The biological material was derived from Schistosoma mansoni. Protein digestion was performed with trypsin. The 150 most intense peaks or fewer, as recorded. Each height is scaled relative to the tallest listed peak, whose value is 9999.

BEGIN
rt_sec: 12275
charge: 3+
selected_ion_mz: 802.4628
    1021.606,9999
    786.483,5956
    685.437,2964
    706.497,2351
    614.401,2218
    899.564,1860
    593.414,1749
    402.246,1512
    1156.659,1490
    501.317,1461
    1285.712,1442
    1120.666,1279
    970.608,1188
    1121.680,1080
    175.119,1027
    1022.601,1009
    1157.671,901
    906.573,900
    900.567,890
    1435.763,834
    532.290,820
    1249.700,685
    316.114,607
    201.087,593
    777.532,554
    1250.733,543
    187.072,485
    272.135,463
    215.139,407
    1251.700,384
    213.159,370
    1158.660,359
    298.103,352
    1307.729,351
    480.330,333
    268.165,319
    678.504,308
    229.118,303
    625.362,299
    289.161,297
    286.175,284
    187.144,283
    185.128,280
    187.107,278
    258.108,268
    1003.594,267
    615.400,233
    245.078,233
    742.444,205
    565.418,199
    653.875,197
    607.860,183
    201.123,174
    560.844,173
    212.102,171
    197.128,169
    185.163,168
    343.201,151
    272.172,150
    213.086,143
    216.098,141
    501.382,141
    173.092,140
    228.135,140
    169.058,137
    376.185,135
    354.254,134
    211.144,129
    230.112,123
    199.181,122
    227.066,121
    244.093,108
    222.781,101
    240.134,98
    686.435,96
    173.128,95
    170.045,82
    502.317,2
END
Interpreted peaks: [(175.119, "y1 +R"), (289.161, "y2 +N"), (402.246, "y3 +L"), (501.317, "y4 +V"), (614.401, "y5 +L"), (685.437, "y6 +A"), (786.483, "y7 +T"), (899.564, "y8 +L"), (970.608, "y9 +A"), (1156.659, "y11 +GE"), (1285.712, "y12 +E"), (480.330, "b4"), (593.414, "b5 +I"), (706.497, "b6 +I"), (777.532, "b7 +A"), (906.573, "b8 +E"), (1021.606, "b9 +D"), (1120.666, "b10 +V"), (560.844, "b10 2+"), (1249.700, "b11 +E"), (625.362, "b11 2+"), (653.875, "b12 2+ +G"), (1435.763, "b13 +E"), (272.135, "y2-NH3"), (1003.594, "b9-H2O"), (565.418, "a5"), (678.504, "a6"), (173.092, "internal TA"), (185.128, "internal IA"), (185.163, "internal LV-CO"), (187.072, "internal EG"), (187.144, "internal LT-CO"), (197.128, "internal LT-H2O"), (201.087, "internal AE"), (201.123, "internal VE-CO"), (211.144, "internal PL"), (213.159, "internal LV"), (215.139, "internal LT"), (227.066, "internal ED-H2O"), (228.135, "internal LN"), (229.118, "internal VE"), (245.078, "internal ED"), (258.108, "internal GEA"), (268.165, "internal ALT-H2O"), (286.175, "internal ALT"), (298.103, "internal AED-H2O"), (316.114, "internal AED"), (502.317, "y4 isotope"), (615.400, "y5 isotope"), (686.435, "y6 isotope"), (900.567, "y8 isotope"), (1022.601, "b9 isotope"), (1157.671, "y11 isotope")]
Possible sequences: {"RPLLIIAEDVEGEALTALVLNR": "very high"}
Formula: C107H185N29O33
Explained intensity: 89%
Bonds covered: 18 of 21
Source protein: Heat shock protein HSP60, putative (A0A3Q0KC41)
Protein positions: 267-288
Species: Schistosoma mansoni
Observed mass: 2404.367 Da
Order not fixed by the main ion series: R1-L4